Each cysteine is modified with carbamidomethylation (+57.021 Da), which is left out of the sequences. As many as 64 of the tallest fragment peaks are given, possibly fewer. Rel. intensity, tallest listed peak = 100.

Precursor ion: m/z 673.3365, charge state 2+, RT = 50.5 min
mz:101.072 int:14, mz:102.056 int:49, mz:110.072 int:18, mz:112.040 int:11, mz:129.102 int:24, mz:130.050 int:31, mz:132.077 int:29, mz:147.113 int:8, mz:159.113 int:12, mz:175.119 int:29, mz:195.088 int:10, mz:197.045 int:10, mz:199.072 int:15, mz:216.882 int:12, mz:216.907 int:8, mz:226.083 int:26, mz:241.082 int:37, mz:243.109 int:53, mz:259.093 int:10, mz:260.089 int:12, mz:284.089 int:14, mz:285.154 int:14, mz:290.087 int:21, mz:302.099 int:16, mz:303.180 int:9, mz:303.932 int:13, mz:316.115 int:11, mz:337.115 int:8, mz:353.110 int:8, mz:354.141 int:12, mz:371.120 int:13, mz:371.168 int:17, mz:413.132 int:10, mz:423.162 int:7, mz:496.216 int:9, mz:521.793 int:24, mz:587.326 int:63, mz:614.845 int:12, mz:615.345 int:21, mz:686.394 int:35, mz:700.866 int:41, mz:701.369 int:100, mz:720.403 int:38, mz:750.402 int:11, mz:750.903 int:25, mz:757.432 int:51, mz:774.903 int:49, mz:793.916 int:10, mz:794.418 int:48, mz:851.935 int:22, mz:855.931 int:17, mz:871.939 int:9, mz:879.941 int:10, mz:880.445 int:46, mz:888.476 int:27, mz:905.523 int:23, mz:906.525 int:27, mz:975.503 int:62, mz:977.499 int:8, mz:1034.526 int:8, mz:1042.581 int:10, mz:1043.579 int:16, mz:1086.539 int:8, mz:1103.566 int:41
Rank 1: NQQSMAVGNLGAR, probability 99%
Calculated mass: 1344.6568 Da | Bonds covered: 8 of 12 | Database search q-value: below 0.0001 | Source protein: Tyrosine-protein phosphatase non-receptor type 9 (Ptpn9, O35239) | Order taken from the database: N1-Q2, G8-L10, G11-A12
Peak annotations:
101.07	imm(Q)
175.12	y1
226.08	b2-NH3
243.11	b2
285.15	int GNL
303.18	y3
354.14	b3-NH3
371.17	b3
587.33	y6
686.39	y7
757.43	y8
888.48	y9
975.50	y10
1086.54	y11-NH3
1103.57	y11

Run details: The sample was taken from Mus musculus. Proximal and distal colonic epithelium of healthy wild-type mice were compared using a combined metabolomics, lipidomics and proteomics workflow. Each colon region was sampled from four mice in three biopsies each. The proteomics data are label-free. Protein cleavage by trypsin. The mass spectrometer used was Q Exactive HF-X, with HCD as the fragmentation method.